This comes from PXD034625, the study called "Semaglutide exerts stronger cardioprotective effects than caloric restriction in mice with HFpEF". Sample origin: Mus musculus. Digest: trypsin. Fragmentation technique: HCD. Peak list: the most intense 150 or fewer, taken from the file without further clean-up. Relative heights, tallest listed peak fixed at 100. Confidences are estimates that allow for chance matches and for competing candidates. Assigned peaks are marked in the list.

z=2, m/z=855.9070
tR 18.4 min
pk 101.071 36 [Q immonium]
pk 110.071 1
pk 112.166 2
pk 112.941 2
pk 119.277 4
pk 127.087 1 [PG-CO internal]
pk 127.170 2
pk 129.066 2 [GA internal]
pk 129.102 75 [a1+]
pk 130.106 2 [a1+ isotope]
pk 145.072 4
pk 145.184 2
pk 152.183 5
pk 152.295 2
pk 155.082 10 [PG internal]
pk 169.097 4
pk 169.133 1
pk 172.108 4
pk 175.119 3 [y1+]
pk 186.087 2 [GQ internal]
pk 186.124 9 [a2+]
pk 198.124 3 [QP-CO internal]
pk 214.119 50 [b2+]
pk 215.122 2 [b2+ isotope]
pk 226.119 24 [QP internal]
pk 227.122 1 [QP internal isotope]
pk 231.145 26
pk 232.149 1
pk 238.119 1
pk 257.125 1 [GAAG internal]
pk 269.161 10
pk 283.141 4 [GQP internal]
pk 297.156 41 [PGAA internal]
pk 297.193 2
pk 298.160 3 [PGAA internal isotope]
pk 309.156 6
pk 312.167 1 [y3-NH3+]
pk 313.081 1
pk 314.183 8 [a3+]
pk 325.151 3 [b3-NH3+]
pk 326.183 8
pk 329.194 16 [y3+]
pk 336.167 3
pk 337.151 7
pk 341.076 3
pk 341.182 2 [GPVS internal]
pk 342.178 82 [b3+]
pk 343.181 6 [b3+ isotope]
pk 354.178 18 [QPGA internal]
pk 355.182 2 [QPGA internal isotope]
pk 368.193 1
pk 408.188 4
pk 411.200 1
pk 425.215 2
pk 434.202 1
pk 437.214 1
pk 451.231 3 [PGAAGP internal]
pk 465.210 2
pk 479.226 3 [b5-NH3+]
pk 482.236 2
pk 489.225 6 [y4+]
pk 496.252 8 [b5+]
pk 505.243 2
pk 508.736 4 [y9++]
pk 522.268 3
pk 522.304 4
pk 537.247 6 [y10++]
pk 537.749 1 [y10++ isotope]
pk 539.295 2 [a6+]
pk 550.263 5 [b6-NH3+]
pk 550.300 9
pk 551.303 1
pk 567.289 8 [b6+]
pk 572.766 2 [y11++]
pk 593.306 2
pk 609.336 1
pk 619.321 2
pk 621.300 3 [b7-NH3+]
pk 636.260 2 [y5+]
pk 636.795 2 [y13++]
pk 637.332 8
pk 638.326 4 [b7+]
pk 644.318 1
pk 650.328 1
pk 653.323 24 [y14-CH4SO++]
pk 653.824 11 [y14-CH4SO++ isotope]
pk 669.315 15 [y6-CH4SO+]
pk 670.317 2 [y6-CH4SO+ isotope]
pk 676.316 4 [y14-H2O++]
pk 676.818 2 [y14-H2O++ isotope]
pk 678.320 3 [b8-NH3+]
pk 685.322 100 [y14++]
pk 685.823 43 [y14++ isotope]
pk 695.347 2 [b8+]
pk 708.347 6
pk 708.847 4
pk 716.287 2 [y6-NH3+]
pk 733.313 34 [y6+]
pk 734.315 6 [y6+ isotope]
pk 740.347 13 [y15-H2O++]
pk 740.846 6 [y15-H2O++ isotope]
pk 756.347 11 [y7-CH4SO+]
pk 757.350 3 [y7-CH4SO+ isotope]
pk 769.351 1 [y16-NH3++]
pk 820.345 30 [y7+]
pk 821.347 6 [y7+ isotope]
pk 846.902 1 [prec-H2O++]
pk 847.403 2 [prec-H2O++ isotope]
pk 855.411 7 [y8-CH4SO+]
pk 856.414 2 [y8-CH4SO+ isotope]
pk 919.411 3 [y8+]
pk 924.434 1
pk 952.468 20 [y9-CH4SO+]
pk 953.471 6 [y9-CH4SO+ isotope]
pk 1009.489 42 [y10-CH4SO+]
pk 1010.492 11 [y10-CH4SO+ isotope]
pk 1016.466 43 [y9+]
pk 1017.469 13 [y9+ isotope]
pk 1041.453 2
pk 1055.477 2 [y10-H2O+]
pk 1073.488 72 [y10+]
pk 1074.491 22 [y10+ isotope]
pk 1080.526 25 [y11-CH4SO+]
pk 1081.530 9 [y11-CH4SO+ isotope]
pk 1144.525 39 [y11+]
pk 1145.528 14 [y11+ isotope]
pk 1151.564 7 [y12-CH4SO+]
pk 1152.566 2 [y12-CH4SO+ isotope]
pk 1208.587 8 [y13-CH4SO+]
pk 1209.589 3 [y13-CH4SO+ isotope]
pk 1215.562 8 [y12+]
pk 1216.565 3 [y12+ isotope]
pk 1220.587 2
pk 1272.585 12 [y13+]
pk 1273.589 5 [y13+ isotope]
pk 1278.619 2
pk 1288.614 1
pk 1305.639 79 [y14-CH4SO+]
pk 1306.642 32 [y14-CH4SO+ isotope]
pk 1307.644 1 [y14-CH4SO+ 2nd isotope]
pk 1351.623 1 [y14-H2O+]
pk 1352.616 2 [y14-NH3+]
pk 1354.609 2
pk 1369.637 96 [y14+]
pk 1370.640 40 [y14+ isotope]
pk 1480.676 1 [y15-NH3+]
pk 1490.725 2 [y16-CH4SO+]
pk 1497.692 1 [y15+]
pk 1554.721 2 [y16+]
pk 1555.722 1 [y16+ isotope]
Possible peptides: {"[Carbamidomethyl]-VGQPGAAGPVSPM[Oxidation]C[Carbamidomethyl]PGR": "60%"}